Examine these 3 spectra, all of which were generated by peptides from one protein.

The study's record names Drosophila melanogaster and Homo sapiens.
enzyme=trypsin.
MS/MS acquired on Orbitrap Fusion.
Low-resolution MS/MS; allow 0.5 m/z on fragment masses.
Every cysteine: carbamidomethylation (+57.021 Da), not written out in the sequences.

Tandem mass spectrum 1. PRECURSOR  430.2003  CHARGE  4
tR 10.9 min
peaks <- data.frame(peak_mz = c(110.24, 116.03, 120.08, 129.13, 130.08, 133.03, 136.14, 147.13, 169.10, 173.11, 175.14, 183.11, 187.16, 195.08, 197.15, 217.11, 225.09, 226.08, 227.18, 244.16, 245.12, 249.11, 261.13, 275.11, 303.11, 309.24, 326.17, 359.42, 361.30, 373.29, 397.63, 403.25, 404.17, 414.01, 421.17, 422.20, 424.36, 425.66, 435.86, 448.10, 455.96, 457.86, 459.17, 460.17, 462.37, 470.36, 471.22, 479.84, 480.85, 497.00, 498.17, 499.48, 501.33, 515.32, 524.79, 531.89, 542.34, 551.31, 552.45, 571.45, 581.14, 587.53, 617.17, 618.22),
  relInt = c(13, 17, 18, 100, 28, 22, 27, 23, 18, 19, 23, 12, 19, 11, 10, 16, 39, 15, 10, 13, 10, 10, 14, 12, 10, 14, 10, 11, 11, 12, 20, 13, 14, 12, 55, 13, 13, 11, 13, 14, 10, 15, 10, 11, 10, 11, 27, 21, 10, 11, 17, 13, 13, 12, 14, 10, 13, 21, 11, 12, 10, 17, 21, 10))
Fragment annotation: 147.13 (y1+ +K) | 261.13 (y2+ +N) | 421.17 (y3+ +C) | 225.09 (b2+ +SH) | 326.17 (b3+ +T) | 435.86 (b8++) | 471.22 (b9++ +A) | 551.31 (b10++ +C) | 129.13 (y1-H2O+) | 244.16 (y2-NH3+) | 404.17 (y3-NH3+) | 498.17 (b5+ or y8++) | 120.08 (imm(F)) | 422.20 (y3+ isotope)
ID: SHTGDKPFACPVCNK (confidence 0.99)

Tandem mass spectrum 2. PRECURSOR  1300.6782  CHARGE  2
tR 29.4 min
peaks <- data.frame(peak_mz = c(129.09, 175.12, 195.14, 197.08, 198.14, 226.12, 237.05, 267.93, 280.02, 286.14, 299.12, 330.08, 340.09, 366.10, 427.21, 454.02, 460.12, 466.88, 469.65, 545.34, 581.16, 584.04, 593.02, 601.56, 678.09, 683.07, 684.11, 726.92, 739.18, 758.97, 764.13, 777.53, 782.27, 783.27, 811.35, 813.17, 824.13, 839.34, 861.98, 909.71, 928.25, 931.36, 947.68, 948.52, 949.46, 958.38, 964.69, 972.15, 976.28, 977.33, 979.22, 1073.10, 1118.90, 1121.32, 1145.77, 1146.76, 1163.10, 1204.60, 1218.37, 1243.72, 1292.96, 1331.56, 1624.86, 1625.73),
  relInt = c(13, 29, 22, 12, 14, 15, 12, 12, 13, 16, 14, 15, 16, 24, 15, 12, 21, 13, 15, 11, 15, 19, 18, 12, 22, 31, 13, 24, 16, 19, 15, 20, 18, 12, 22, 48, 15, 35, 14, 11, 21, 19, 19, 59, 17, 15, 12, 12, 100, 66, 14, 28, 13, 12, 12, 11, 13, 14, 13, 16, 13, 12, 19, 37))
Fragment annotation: 175.12 (y1+ +R) | 1218.37 (y10+) | 1331.56 (y11+ +L) | 1624.86 (y14+ +PPV) | 813.17 (y14++) | 366.10 (b3+ +DIH) | 683.07 (b6+ +TDT) | 782.27 (b7+ +V) | 839.34 (b8+ +G) | 976.28 (b9+ +H) | 1163.10 (b21++) | 958.38 (b9-H2O+) | 811.35 (a8+) | 948.52 (a9+) | 684.11 (b6+ isotope) | 977.33 (b9+ isotope)
ID: DIHTDTVGHPPVLISELVLQCTR (confidence 0.99)

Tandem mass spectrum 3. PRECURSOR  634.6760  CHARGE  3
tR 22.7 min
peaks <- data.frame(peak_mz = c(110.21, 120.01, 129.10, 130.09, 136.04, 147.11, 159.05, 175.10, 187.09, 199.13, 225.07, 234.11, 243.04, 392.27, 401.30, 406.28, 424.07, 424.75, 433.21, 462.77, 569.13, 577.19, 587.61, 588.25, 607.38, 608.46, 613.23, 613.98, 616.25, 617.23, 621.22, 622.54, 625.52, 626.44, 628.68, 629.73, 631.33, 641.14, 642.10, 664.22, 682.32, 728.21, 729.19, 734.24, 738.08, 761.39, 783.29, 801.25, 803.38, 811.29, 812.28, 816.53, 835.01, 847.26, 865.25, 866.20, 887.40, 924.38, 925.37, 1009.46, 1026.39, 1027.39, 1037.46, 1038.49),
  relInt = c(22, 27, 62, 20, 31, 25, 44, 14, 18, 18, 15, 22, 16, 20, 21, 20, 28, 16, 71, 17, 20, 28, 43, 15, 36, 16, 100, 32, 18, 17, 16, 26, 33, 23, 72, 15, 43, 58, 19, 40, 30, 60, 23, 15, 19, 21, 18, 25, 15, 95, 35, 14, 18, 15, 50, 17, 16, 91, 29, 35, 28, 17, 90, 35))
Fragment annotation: 147.11 (y1+ +K) | 234.11 (y2+ +S) | 641.14 (y5+ +PYM(ox)) | 728.21 (y6+ +S) | 865.25 (y7+ +H) | 433.21 (y7++) | 569.13 (b5+) | 682.32 (b6+ +L) | 811.29 (b7+ +E) | 406.28 (b7++) | 924.38 (b8+ +L) | 462.77 (b8++) | 1037.46 (b9+ +I) | 587.61 (b10++ +H) | 631.33 (b11++ +S) | 761.39 (b13++ +PY) | 835.01 (b14++ +M(ox)) | 847.26 (y7-H2O+) | 783.29 (a7+) | 628.68 (precursor-H2O+++) | 136.04 (imm(Y)) | 642.10 (y5+ isotope) | 729.19 (y6+ isotope) | 812.28 (b7+ isotope) | 866.20 (y7+ isotope) | 925.37 (b8+ isotope) | 1038.49 (b9+ isotope)
ID: LRGEILELIHSPYM(ox)SK (confidence 0.99)

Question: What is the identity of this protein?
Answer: Zinc finger protein ZIPIC (ZIPIC, Q9VAB8, Drosophila melanogaster).

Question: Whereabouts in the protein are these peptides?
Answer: DIHTDTVGHPPVLISELVLQCTR (15-37), LRGEILELIHSPYMSK (71-86), SHTGDKPFACPVCNK (390-404).

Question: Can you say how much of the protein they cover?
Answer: Coverage by residue: 54 of 457 (12%).